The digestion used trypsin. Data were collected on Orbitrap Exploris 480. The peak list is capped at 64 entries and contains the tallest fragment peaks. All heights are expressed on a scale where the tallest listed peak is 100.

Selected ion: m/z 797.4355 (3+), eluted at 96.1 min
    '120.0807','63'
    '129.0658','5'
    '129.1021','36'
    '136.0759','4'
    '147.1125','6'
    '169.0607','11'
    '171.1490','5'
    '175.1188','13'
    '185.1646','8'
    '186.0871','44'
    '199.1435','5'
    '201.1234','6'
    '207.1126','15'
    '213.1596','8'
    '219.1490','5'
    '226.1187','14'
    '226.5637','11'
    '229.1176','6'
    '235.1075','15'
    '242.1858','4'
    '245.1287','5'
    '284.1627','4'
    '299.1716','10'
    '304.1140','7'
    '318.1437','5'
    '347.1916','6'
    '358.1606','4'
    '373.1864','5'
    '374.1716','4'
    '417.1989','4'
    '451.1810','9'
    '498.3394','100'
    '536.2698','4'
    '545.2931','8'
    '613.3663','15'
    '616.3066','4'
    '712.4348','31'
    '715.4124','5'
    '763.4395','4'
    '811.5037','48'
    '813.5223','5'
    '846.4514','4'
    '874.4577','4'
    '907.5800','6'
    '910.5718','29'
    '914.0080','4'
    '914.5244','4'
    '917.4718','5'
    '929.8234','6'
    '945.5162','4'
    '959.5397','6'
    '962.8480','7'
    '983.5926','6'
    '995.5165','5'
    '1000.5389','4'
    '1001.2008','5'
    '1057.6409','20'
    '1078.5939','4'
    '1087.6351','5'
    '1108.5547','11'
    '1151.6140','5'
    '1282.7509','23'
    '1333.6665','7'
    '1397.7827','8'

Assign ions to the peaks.
- 175.1188: y1 +R
- 498.3394: y4 +PLL
- 613.3663: y5 +D
- 712.4348: y6 +V
- 811.5037: y7 +V
- 910.5718: y8 +V
- 1057.6409: y9 +F
- 1282.7509: y11 +PQ
- 1397.7827: y12 +D
- 763.4395: y13 2+ +K
- 1078.5939: y19 2+
- 235.1075: b2 +FS
- 451.1810: b4 +TN(deam)
- 1108.5547: b10
- 1333.6665: b12 +PQ
- 995.5165: b18 2+
- 318.1437: b3-H2O
- 207.1126: a2
- 171.1490: VV-CO internal
- 199.1435: VV internal
- 201.1234: LS internal
- 226.1187: PQ internal
- 229.1176: N(deam)L internal
- 242.1858: LK internal
- 304.1140: STN(deam) internal
- 373.1864: PQF internal
- 417.1989: STN(deam)L internal
- 120.0807: imm(F)

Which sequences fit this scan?
1. FSTN(deam)LSTLKDPQFVVVDPLLR (98%)

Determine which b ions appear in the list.
b2, b4, b10, b12 and b18.

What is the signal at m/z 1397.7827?
The ion observed at m/z 1397.7827 is y12. It represents the last 12 residues (DPQFVVVDPLLR), charge 1+.

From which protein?
Fervidolysin (fls, Q93LQ6), residues 590 to 610.

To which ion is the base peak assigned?
At m/z 498.3394 the ion is y4, which denotes the last 4 residues (PLLR), charge 1+.